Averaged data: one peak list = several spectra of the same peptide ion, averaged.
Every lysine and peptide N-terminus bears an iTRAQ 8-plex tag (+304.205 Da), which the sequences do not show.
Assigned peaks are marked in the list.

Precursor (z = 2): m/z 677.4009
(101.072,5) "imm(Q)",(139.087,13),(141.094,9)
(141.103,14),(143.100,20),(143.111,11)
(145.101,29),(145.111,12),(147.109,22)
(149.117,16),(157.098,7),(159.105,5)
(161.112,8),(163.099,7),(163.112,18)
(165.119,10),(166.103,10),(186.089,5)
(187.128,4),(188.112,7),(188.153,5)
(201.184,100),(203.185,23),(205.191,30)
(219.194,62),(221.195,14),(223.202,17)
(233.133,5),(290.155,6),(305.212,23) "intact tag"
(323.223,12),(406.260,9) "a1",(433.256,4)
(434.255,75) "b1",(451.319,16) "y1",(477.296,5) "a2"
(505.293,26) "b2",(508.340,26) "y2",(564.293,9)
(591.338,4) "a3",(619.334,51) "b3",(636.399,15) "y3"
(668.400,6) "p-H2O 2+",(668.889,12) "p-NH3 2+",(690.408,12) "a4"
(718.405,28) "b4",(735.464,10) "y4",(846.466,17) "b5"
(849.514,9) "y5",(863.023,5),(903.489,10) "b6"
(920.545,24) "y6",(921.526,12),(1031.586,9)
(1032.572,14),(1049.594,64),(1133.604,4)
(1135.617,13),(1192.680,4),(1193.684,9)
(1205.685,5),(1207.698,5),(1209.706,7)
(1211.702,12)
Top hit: EANVQGK [near certain]
PTMs: only the fixed ones | Formula: C44[13C]14H100N16[15N]2O18 | Calculated mass: 1352.7873 Da | Backbone bonds with an ion: 6 of 6 | Organism: Escherichia coli | Order taken from the database: none

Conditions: The sample material stems from Escherichia coli. Fragmented by HCD.